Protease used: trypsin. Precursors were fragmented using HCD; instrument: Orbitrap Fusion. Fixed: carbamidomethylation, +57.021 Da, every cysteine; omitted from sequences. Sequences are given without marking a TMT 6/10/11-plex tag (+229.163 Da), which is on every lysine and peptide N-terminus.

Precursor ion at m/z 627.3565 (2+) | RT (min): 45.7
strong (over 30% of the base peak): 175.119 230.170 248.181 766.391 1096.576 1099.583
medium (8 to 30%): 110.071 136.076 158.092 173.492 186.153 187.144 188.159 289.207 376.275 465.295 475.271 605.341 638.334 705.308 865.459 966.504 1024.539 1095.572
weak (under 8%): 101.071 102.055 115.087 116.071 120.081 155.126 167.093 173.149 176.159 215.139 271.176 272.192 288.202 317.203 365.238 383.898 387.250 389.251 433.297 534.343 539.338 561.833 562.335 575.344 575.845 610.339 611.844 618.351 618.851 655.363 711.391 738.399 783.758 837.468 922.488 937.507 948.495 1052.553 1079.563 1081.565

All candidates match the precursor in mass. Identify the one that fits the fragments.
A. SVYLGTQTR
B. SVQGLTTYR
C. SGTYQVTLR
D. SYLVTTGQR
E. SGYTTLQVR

Candidate C, SGTYQVTLR. b and y ions matched: 3 for A, 3 for B, 10 for C, 3 for D and 4 for E.

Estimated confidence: 99%
Interpreted peaks: y1 = 175.119 | y2 = 288.202 | y3 = 389.251 | y8 = 937.507 | b1 = 317.203 | b3 = 475.271 | b4 = 638.334 | b5 = 766.391 | b6 = 865.459 | b7 = 966.504 | y1-NH3 = 158.092 | y2-NH3 = 271.176 | b7-H2O = 948.495 | a1 = 289.207 | a4 = 610.339 | a5 = 738.399 | a6 = 837.468 | precursor-H2O^2 = 618.351 | immonium Q = 101.071 | immonium Y = 136.076 | tag ion = 230.170 | precursor-H2O^2 iso1 = 618.851